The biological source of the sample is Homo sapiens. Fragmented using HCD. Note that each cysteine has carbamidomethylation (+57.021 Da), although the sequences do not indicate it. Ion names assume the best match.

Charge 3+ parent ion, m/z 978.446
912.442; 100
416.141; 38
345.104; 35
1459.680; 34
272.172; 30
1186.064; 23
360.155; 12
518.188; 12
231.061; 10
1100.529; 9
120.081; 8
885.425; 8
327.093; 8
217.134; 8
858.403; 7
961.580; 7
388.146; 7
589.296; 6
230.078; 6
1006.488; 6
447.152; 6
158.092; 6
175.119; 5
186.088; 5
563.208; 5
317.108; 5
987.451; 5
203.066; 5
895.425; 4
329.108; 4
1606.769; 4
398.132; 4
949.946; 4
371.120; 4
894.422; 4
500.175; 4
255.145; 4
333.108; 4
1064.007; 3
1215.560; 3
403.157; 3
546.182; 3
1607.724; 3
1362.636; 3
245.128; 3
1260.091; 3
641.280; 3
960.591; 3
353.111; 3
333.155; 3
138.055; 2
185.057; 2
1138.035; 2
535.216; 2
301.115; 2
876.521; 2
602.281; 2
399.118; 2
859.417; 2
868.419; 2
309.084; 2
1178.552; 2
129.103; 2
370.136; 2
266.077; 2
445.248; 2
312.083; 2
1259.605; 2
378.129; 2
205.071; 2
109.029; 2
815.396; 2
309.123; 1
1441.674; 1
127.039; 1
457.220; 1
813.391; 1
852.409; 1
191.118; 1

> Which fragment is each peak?
175.119,y1 +R
272.172,y2 +P
589.296,y5 +TSE
815.396,y7 +PE
912.442,y8 +P
813.391,y15++
885.425,y17++ +GS
949.946,y18++ +E
1006.488,y19++ +I
1064.007,y20++ +D
1186.064,y22++ +PF
1259.605,y23++ +F
231.061,b2 +DD
345.104,b3 +N
416.141,b4 +A
563.208,b5 +F
158.092,y1-NH3
255.145,y2-NH3
327.093,b3-H2O
398.132,b4-H2O
399.118,b4-NH3
546.182,b5-NH3
203.066,a2
317.108,a3
388.146,a4
535.216,a5
186.088,int(NA)
217.134,int(FP-CO)
230.078,int(DN)
245.128,int(FP)
301.115,int(DNA)
333.155,int(NAF)
360.155,int(PFD)
602.281,int(PFDIE)
641.280,int(PPETSE)
120.081,immonium F

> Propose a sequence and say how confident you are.
DDNAFPFDIEGSSAVGRQDPPETSEPR (prob. 99%)